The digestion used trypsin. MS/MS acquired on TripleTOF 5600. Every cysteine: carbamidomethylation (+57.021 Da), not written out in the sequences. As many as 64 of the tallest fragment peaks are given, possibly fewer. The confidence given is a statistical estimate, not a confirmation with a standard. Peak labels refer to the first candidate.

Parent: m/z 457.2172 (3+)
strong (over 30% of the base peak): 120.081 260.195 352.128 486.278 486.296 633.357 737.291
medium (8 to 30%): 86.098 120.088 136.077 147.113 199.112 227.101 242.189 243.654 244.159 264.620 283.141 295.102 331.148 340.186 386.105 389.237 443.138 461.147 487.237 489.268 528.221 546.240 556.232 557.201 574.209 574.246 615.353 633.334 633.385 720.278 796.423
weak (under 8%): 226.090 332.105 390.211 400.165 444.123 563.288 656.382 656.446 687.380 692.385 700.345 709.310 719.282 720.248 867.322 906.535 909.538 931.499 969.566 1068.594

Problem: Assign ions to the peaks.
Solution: 147.113 = y1 +K, 260.195 = y2 +I, 389.237 = y3 +E, 486.296 = y4 +P, 243.654 = y4²⁺, 633.357 = y5 +F, 796.423 = y6 +Y, 461.147 = b4, 737.291 = b6 +IY, 615.353 = y5-H2O, 386.105 = b3-H2O, 443.138 = b4-H2O, 444.123 = b4-NH3, 557.201 = b5-NH3, 719.282 = b6-H2O, 720.278 = b6-NH3, 867.322 = b7-NH3, 227.101 = int(PE), 340.186 = int(PEI), 86.098 = L/I immonium, 120.081 = F immonium, 136.077 = Y immonium

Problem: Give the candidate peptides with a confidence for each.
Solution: ENCGIYFPEIK, 0.99

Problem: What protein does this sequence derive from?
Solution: 5'-nucleotidase domain-containing protein 1 (NT5DC1, Q5TFE4), residues 177 to 187.